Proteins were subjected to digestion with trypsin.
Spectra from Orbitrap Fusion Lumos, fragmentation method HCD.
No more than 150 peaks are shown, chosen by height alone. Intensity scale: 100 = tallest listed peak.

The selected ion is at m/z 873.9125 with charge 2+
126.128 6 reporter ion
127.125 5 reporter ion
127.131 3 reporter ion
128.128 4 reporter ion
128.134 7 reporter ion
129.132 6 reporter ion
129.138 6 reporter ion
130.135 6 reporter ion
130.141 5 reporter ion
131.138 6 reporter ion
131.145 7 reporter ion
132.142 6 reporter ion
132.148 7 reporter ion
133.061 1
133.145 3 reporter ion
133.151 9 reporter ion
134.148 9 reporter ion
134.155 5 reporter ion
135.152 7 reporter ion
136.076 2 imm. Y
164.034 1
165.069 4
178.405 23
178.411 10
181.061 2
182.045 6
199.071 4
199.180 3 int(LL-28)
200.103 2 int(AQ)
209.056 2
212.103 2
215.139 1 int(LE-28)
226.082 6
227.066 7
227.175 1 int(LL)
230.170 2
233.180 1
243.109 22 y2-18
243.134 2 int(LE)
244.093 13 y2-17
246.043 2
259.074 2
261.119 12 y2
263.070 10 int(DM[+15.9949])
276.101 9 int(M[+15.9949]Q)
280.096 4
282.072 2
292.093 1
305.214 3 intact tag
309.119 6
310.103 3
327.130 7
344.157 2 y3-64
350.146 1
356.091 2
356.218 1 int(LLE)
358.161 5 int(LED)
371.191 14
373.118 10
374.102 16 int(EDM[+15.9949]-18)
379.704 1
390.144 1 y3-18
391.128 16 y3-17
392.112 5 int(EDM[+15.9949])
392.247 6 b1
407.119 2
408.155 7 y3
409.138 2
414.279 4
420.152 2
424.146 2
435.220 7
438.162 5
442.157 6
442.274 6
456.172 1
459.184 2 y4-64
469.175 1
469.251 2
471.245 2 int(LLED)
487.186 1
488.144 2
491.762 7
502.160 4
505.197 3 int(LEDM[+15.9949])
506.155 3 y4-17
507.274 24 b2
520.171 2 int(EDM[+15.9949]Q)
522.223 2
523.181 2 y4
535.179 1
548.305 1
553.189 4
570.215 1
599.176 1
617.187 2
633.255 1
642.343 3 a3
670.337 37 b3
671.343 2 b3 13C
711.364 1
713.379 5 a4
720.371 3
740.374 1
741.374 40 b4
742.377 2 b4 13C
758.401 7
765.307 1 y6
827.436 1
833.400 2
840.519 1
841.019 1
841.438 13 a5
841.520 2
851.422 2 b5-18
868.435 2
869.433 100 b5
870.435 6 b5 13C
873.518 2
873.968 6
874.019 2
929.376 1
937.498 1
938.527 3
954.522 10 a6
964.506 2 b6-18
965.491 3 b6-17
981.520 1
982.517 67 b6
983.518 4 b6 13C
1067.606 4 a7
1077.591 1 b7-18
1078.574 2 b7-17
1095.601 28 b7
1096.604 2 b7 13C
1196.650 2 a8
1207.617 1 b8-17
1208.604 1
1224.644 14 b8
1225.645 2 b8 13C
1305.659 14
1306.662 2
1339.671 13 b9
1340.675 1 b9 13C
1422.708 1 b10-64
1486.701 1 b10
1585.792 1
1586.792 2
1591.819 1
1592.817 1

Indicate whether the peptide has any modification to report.
Yes, it has a TMTpro tag on the N-terminus and oxidation on M10.

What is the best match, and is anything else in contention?
[+304.2071]-SDYAQLLEDM[+15.9949]QN
Conf.: 99%

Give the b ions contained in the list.
b1, b2, b3, b4, b5, b6, b7, b8, b9 and b10.

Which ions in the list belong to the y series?
y2, y3, y4 and y6.